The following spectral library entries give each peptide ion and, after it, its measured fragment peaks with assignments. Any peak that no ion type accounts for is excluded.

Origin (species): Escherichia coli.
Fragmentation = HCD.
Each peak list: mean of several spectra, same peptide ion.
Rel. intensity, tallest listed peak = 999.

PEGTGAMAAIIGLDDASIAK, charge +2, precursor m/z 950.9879
147.113	285	y1
199.109	380	a2
218.151	411	y2
227.103	630	b2
284.125	630	b3
367.162	242	b4-H2O
385.173	306	b4
418.267	228	y4
485.237	262	a6
489.304	361	y5
495.220	241	b6-H2O
513.231	396	b6
604.335	241	y6
626.256	201	b7-H2O
644.270	208	b7
697.296	210	b8-H2O
715.311	226	b8
719.358	243	y7
768.330	254	b9-H2O
786.343	374	b9
889.466	999	y9
899.431	389	b10
1002.550	858	y10
1012.519	191	b11
1013.519	230	b11 13C
1115.637	486	y11
1186.671	507	y12
1187.673	555	y12 13C
1257.709	535	y13
1258.712	548	y13 13C
1388.749	309	y14
1389.755	370	y14 13C
Probability correct: 0.99

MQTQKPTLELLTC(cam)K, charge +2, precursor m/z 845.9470
129.103	420	y1-H2O
130.087	104	y1-NH3
147.113	186	y1
243.080	132	b2-NH3
260.107	581	b2
307.144	349	y2
343.143	111	b3-H2O
358.210	88	internal-TQK
361.154	174	b3
408.191	375	y3
441.235	103	internal-PTLE
471.203	88	b4-H2O
521.277	157	y4
554.321	132	internal-PTLEL
634.359	143	y5
667.404	106	internal-PTLELL
836.941	89	prec-H2O^2
1056.577	97	y9-H2O
1074.587	999	y9
1202.683	192	y10
1431.783	146	y12
Probability correct: 0.99